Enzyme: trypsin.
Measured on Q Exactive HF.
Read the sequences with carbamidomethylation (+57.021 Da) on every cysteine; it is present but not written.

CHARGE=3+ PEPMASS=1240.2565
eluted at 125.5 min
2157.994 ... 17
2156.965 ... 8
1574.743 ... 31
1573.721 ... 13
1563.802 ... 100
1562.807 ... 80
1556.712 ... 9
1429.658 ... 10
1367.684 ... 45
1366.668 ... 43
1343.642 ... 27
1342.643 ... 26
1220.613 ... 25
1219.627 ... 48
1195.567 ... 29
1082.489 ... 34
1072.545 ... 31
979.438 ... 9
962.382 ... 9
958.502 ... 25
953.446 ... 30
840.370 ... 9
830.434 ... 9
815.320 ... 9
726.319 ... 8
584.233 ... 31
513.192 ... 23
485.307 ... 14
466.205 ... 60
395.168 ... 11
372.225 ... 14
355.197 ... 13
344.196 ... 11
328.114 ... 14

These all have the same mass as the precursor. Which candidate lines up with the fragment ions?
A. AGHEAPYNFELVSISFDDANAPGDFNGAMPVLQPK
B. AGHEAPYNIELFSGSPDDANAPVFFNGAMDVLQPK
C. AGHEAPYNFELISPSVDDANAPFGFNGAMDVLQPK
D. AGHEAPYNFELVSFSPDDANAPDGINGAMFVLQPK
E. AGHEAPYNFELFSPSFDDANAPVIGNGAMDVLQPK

B - AGHEAPYNIELFSGSPDDANAPVFFNGAMDVLQPK. Compare the matched b and y ions: 7 for A, 19 for B, 13 for C, 7 for D and 10 for E.

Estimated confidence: 99%
Identified fragments: 328.114 int PDD, 344.196 int PVF, 355.197 y3-NH3, 372.225 y3, 395.168 b4, 466.205 b5, 485.307 y4, 513.192 int PDDAN, 584.233 int PDDANA, 726.319 b7, 830.434 y7, 840.370 b8, 953.446 b9, 958.502 y9, 1072.545 y10, 1082.489 b10, 1195.567 b11, 1219.627 y11, 1342.643 b12, 1343.642 b12 isotope, 1366.668 y12, 1429.658 b13, 1556.712 b15-NH3, 1562.807 y14, 1563.802 y14 isotope, 1573.721 b15, 2156.965 b21